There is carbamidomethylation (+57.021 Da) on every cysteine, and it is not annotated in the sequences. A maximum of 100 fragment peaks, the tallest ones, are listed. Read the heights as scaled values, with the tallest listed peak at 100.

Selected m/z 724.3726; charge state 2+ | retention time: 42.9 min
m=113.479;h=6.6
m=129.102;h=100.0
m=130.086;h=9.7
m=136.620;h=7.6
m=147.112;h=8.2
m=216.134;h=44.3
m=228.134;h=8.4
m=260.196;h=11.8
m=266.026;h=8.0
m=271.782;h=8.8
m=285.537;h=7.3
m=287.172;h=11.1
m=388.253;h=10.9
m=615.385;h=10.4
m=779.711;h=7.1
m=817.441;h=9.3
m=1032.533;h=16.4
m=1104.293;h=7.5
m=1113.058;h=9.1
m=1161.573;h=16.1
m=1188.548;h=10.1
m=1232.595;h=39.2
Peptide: SKAESQSDQVQIK, probability 99%
Theoretical neutral mass: 1446.7314 Da
Intensity explained: 83%
Backbone bonds with an ion: 8 of 12
Order not fixed by the main ion series: S1-K2, S5-Q6, S7-D8, Q9-V10
Assignments: y1-18 = 129.102, b2 = 216.134, y11 = 1232.595, y9 = 1032.533, y10 = 1161.573, y2 = 260.196, b3 = 287.172, y3 = 388.253, y5 = 615.385, b11 = 1188.548, y1-17 = 130.086, y7 = 817.441, int QV = 228.134, y1 = 147.112

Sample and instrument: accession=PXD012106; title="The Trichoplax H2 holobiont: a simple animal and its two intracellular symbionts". The material is from Trichoplax sp. H2. Sample conditions: material: whole animals. The digesting enzyme was trypsin. The peptide ions were fragmented by HCD; the mass spectrometer was Q Exactive.